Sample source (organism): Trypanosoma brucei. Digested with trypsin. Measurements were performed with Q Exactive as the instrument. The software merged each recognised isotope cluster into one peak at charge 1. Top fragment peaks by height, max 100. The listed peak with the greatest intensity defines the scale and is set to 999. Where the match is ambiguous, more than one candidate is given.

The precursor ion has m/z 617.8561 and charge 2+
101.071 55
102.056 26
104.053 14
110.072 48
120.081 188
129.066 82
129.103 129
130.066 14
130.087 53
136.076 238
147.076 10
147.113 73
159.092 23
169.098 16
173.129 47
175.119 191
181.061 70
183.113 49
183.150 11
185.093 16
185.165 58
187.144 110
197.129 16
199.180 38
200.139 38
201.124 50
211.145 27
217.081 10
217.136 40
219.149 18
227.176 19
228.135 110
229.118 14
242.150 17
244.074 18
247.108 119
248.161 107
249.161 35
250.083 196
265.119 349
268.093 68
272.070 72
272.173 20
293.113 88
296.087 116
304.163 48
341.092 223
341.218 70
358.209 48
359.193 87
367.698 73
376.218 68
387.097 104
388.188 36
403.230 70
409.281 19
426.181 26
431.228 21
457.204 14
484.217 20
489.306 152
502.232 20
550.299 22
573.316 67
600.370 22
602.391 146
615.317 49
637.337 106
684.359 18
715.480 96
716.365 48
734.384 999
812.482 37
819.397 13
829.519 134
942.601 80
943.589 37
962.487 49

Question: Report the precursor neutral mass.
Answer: Subtract 1.00728 from the m/z and multiply the result by 2: 1233.698 Da.

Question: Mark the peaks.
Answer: 147.113 y1, 248.161 y2, 376.218 y3, 489.306 y4, 602.391 y5, 715.480 y6, 829.519 y7, 942.601 y8, 293.113 b2, 129.103 y1-H2O, 130.087 y1-NH3, 358.209 y3-H2O, 359.193 y3-NH3, 812.482 y7-NH3, 388.188 b3-H2O, 502.232 b4-H2O, 615.317 b5-H2O, 102.056 a1, 265.119 a2, 341.218 int(LNL), 101.071 immonium Q, 136.076 immonium Y

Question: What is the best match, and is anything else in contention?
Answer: EYLNLLLQTK
Confidence in the match: 99%

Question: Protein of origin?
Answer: Variant surface glycoprotein MITAT 1.2 (P26332), residues 133 to 142.

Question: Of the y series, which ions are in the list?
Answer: y1, y2, y3, y4, y5, y6, y7 and y8.

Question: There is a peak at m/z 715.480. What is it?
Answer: Peak at m/z 715.480, assigned y6: the last 6 residues (LLLQTK), charge 1+.

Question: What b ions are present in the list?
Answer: b2.